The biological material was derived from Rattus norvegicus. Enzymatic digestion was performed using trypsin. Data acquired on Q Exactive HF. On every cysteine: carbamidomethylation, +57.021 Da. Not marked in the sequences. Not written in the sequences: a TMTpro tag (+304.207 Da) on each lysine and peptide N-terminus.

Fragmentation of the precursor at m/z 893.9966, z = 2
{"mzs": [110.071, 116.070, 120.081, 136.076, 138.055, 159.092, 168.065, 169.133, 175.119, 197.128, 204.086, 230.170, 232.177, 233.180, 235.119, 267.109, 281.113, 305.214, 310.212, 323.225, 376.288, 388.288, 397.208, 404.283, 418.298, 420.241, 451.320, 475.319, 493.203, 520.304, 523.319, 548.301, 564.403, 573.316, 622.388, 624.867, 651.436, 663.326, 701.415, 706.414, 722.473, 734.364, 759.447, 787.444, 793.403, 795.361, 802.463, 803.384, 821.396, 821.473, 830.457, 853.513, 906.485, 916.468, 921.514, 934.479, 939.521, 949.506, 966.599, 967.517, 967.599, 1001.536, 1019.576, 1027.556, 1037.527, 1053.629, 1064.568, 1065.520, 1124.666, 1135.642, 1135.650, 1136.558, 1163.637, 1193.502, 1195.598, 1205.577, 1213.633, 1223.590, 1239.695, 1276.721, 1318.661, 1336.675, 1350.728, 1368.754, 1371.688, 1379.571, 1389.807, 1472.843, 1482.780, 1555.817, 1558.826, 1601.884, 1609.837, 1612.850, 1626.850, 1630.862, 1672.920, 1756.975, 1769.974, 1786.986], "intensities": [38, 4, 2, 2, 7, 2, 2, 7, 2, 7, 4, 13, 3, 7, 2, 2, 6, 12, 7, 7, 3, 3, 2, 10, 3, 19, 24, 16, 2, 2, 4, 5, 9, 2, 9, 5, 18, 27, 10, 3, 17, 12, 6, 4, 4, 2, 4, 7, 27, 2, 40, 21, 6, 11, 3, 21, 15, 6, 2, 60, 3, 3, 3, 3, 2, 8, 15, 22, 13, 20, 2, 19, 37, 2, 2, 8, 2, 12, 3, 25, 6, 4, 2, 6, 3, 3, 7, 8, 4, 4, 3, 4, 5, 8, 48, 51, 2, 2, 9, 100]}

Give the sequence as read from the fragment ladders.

For precursor m/z 893.9966 and charge 2+: neutral mass 1785.979 Da.

In the y series, reading runs from the C-terminus and begins at water plus a proton (19.018):
y1 451.320: +432.302 = K(+304.21)
y2 564.403: +113.083 = L/I
y3 651.436: +87.033 = S
y4 722.473: +71.037 = A
y5 853.513: +131.040 = M
y6 966.599: +113.086 = L/I
y7 1053.629: +87.030 = S
y8 1124.666: +71.037 = A
y9 1239.695: +115.029 = maybe D
Last y ion to whole peptide (MH+): 547.29 = a gap consistent with D + Q, or E + N, or G + W, after taking off the terminal +304.21

Series: b; read from: N-terminus; start: a proton (1.007):
b1 420.241: +419.234 = D with the terminal +304.21
b2 548.301: +128.060 = Q
b3 663.326: +115.025 = maybe D
b4 734.364: +71.038 = A
b5 821.396: +87.032 = S
b6 934.479: +113.083 = L/I
b7 1065.520: +131.041 = M
b8 1136.558: +71.038 = A
b9 1223.590: +87.032 = S
b10 1336.675: +113.085 = L/I
Gap from the last b ion to MH+ - H2O: 432.30 = K(+304.21)

From these steps alone: DQ[115.025 Da]ASLMASLK. I and L are not distinguished.

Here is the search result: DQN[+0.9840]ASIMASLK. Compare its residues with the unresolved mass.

The gap of 115.025 is N[+0.9840], calculated 115.027.
Peptide mass: 1785.979 Da (calculated).

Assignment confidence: 99%
Peaks accounted for:
p: 1786.986
b(3): 663.326
b(5): 821.396
y(1): 451.320
b(7): 1065.520
y(5): 853.513
b(6): 934.479
b(8): 1136.558
b(1): 420.241
y(3): 651.436
y(4): 722.473
y(8): 1124.666
b(9): 1223.590
tag ion: 305.214
b(4): 734.364
b(6)-H2O: 916.468
y(2): 564.403
y(7): 1053.629
b(9)-H2O: 1205.577
b(5)-H2O: 803.384
b(10)-H2O: 1318.661
a(6): 906.485
b(2): 548.301
b(10): 1336.675
a(5): 793.403
y(9): 1239.695
y(10)-NH3: 1350.728
y(6): 966.599
a(9): 1195.598
a(2): 520.304
a(7): 1037.527